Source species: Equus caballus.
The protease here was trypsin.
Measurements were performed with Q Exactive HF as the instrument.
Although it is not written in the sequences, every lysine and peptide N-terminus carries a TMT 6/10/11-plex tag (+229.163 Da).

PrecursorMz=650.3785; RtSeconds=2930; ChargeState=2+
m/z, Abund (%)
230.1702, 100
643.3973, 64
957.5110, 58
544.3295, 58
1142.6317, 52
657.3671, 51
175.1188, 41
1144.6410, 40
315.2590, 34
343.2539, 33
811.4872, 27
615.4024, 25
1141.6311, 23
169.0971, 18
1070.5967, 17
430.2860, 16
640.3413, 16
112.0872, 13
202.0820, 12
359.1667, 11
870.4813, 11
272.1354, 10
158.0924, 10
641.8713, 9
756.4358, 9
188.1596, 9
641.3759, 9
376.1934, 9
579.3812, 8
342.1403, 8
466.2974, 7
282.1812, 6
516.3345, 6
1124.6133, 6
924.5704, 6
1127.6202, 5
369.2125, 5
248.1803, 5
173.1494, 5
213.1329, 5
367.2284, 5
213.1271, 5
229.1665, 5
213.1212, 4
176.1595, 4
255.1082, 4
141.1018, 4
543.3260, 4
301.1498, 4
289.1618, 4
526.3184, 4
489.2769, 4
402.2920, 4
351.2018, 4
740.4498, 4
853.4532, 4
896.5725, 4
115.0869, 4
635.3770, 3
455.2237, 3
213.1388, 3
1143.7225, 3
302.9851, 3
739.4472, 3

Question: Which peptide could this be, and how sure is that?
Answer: ISNVPAISNR, probability 0.99

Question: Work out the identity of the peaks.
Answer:
| m/z | ion |
|---|---|
| 230.1702 | cleaved tag |
| 643.3973 | b(4) |
| 957.5110 | y(9) |
| 544.3295 | b(3) |
| 657.3671 | y(6) |
| 175.1188 | y(1) |
| 315.2590 | a(1) |
| 343.2539 | b(1) |
| 811.4872 | b(6) |
| 615.4024 | a(4) |
| 169.0971 | int PA |
| 430.2860 | b(2) |
| 640.3413 | y(6)-17 |
| 112.0872 | R-17 immonium |
| 202.0820 | int SN |
| 359.1667 | y(3)-17 |
| 870.4813 | y(8) |
| 272.1354 | y(2)-17 |
| 158.0924 | y(1)-17 |
| 641.8713 | parent-17^2 |
| 756.4358 | y(7) |
| 641.3759 | parent-18^2 |
| 376.1934 | y(3) |
| 282.1812 | int PAI |
| 516.3345 | a(3) |
| 924.5704 | b(7) |
| 369.2125 | int PAIS |
| 141.1018 | int PA-28 |
| 301.1498 | int SNV |
| 289.1618 | y(2) |
| 526.3184 | b(3)-18 |
| 489.2769 | y(4) |
| 402.2920 | a(2) |
| 740.4498 | b(5) |
| 853.4532 | y(8)-17 |
| 896.5725 | a(7) |

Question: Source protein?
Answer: Proline and arginine rich end leucine rich repeat protein (PRELP, A0A5F5PMQ1), residues 322 to 331.

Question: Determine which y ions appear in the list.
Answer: y1, y2, y3, y4, y6, y7, y8 and y9.